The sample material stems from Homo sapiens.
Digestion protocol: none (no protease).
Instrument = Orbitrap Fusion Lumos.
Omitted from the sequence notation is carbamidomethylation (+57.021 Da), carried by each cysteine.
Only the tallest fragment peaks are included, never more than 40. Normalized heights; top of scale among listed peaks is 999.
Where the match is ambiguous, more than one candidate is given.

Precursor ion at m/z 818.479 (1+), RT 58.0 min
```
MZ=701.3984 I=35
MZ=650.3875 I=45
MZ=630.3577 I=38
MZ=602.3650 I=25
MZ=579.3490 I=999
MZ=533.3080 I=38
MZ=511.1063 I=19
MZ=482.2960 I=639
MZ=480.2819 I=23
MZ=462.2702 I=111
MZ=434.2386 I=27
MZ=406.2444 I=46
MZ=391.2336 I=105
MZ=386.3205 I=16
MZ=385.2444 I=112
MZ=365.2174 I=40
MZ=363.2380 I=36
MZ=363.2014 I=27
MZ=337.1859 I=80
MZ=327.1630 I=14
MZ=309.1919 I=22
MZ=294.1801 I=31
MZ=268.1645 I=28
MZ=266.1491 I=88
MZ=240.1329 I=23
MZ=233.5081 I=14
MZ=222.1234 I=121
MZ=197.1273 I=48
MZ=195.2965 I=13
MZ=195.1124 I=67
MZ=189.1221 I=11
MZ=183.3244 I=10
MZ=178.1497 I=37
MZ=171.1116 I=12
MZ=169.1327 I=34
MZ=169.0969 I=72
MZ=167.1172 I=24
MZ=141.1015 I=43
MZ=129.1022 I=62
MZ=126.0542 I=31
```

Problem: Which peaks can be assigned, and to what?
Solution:
579.3490  y6
482.2960  y5
385.2444  y4
462.2702  int. PPPVA
391.2336  int. PPPV
266.1491  int. PAP
337.1859  b4
169.0969  b2
195.1124  int. PP
197.1273  int. PV
406.2444  a5
650.3875  y7
141.1015  a2
365.2174  int. PPVA
630.3577  b7
701.3984  b8
169.1327  int. PV-28
294.1801  int. PPV
268.1645  int. PVA
363.2014  int. PAPP
434.2386  b5
602.3650  a7
167.1172  int. PP-28
240.1329  b3
309.1919  a4
171.1116  y2-18
189.1221  y2

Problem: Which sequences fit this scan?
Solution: APAPPPVAV
Estimated probability: 99%
Lower-ranked matches: n/a

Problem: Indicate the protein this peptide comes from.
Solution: Iroquois-class homeodomain protein IRX-3 (IRX3, P78415), residues 311 to 319.

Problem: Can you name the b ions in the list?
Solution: b2, b3, b4, b5, b7 and b8.

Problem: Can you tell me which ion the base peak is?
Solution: At m/z 579.3490: y6, corresponding to the last 6 residues (PPPVAV), charge 1+.